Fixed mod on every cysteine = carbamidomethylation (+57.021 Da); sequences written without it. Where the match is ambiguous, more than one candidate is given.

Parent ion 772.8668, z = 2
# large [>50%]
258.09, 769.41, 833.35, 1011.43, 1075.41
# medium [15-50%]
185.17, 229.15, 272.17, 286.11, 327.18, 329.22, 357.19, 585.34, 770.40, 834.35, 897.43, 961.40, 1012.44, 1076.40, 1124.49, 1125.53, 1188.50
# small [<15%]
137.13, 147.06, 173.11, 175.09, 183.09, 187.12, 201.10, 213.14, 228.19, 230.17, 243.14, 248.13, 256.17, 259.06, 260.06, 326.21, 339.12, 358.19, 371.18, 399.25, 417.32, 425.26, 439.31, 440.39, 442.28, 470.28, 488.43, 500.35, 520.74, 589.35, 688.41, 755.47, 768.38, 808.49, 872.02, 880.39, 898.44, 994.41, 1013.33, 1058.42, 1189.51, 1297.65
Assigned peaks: 185.17 [y1 +R[Label:13C(6)15N(4)]]; 256.17 [y2 +A]; 327.18 [y3 +A]; 589.35 [y5 +MM]; 833.35 [y7 +PM[Oxidation]]; 417.32 [y7++]; 961.40 [y8 +Q]; 1075.41 [y9 +N]; 1188.50 [y10 +I]; 258.09 [b3 +AGE]; 357.19 [b4 +V]; 470.28 [b5 +I]; 1058.42 [y9-NH3]; 339.12 [b4-H2O]; 329.22 [a4]; 442.28 [a5]; 358.19 [b4 iso1]; 834.35 [y7 iso1]; 1076.40 [y9 iso1]; 1189.51 [y10 iso1]
Likeliest peptide: AGEVINQPM[Oxidation]MMAAR[Label:13C(6)15N(4)] (medium); else AGEVINQPMM[Oxidation]MAAR[Label:13C(6)15N(4)] (very low); else AGEVINQPMMM[Oxidation]AAR[Label:13C(6)15N(4)] (very low)
Protein: Vinculin (VCL, P18206)
Protein's organism: Homo sapiens
Measured neutral mass: 1543.719 Da

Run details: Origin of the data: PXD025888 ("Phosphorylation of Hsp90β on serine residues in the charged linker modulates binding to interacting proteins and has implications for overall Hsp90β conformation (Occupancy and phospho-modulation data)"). Material from Homo sapiens was analysed. Instrument of acquisition: Orbitrap Fusion. Fragment tolerance: 0.5 m/z.